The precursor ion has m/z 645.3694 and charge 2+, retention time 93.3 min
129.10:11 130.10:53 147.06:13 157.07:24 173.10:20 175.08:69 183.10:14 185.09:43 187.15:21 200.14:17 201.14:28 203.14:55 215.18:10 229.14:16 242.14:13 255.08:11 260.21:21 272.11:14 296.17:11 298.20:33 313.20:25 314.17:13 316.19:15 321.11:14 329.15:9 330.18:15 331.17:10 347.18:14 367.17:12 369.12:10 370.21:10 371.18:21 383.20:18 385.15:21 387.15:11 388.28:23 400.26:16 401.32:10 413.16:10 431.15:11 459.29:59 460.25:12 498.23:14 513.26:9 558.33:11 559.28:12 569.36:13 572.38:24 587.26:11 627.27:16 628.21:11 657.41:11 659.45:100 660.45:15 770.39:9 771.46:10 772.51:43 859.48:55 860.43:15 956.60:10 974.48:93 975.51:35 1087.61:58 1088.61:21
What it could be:
- TTLDSISIAQLK, probability 99%
Mods: none | Precursor error: +0.3 ppm | Explained intensity: 64% | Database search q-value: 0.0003 | Measured neutral mass: 1288.724 Da
Identified fragments:
m/z 129.10: y1-H2O
m/z 130.10: y1-NH3
m/z 147.06: y1
m/z 175.08: a2
m/z 185.09: b2-H2O
m/z 203.14: b2
m/z 242.14: y2-H2O
m/z 260.21: y2
m/z 298.20: b3-H2O
m/z 316.19: b3
m/z 330.18: y6++
m/z 388.28: y3
m/z 413.16: b4-H2O
m/z 431.15: b4
m/z 459.29: y4
m/z 460.25: y4 M+1
m/z 572.38: y5
m/z 659.45: y6
m/z 660.45: y6 M+1
m/z 772.51: y7
m/z 859.48: y8
m/z 860.43: y8 M+1
m/z 956.60: y9-H2O
m/z 974.48: y9
m/z 975.51: y9 M+1
m/z 1087.61: y10
m/z 1088.61: y10 M+1

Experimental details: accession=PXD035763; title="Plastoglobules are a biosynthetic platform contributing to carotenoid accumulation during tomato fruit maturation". The sample was obtained from Solanum lycopersicum. Plastoglobules were isolated from chloroplasts of mature green tomato fruit and chromoplasts of ripe red fruit. Their proteomes were compared to test whether chromoplast plastoglobules act as a carotenoid biosynthesis platform. Two independent biological replicates were analysed per plastid type. The sample: strain: Micro-Tom; material: fruit plastoglobules. The digestion used trypsin. The measurements were made on Orbitrap Exploris 480. Expect fragment mass errors of up to 0.5 m/z.